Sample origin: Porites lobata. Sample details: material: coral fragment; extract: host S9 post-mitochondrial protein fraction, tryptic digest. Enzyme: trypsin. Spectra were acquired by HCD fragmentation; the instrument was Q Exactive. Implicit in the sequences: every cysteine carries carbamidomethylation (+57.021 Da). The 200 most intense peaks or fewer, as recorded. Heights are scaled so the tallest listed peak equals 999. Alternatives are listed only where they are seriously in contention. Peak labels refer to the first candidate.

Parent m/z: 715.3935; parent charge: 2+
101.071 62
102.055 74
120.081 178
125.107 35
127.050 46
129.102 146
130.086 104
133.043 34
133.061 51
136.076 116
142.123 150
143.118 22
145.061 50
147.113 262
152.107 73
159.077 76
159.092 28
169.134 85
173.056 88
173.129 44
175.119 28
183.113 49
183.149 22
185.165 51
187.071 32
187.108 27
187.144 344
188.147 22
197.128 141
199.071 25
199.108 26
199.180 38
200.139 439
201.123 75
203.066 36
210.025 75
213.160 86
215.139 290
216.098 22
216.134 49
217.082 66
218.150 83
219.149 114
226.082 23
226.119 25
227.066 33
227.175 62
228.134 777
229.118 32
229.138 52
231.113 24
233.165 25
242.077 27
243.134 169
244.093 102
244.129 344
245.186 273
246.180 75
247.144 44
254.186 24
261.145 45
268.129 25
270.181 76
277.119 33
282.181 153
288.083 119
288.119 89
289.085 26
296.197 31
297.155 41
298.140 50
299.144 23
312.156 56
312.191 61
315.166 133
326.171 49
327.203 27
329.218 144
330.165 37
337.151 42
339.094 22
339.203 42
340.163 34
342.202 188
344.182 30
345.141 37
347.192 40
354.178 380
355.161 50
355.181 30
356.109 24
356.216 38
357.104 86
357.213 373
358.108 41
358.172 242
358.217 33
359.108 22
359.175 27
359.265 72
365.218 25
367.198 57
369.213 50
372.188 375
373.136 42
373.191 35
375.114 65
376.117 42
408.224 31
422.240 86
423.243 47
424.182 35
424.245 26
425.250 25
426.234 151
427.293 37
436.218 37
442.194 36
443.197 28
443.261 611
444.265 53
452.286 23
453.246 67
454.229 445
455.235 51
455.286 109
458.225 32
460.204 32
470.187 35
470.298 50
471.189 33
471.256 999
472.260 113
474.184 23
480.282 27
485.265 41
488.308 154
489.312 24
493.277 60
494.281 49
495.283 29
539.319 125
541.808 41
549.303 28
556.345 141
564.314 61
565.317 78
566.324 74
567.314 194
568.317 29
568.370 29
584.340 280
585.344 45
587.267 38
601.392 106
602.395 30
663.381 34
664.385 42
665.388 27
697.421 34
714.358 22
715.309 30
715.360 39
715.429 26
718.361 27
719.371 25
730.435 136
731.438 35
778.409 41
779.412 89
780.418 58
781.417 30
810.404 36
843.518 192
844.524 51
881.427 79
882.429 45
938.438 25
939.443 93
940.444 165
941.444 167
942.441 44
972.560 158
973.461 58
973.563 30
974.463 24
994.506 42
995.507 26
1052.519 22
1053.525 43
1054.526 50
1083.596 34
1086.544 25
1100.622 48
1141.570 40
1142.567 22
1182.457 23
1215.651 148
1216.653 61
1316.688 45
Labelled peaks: 147.11 [y1], 246.18 [y2], 359.27 [y3], 488.31 [y4], 601.39 [y5], 730.44 [y6], 843.52 [y7], 972.56 [y8], 1100.62 [y9], 1215.65 [y10], 1316.69 [y11], 215.14 [b2], 330.17 [b3], 458.23 [b4], 587.27 [b5], 129.10 [y1-H2O], 130.09 [y1-NH3], 470.30 [y4-H2O], 1083.60 [y9-NH3], 541.81 [y9-H2O++], 197.13 [b2-H2O], 312.16 [b3-H2O], 187.14 [a2], 342.20 [internal ELV], 345.14 [internal TDQ], 356.22 [internal LEL], 373.14 [internal DQE], 455.29 [internal LELV], 474.18 [internal TDQE], 101.07 [imm. Q], 102.06 [imm. E], 188.15 [a2 13C], 489.31 [y4 13C], 602.40 [y5 13C], 731.44 [y6 13C], 844.52 [y7 13C], 973.56 [y8 13C], 1216.65 [y10 13C]
Peptide matches:
  LTDQELELELVK | 99%
Modified residues: none
Elemental formula: C63H108N14O23
Calculated mass: 1428.7712 Da
Precursor error: +0.9 ppm
Intensity explained: 21%
Bond coverage: 11 of 11
Protein match: ADF-H domain-containing protein (PLOB_00006781, A0ABN8QHF5)
Measured neutral mass: 1428.772 Da
Peptide ends: one end was not made by the enzyme
Order taken from the database: none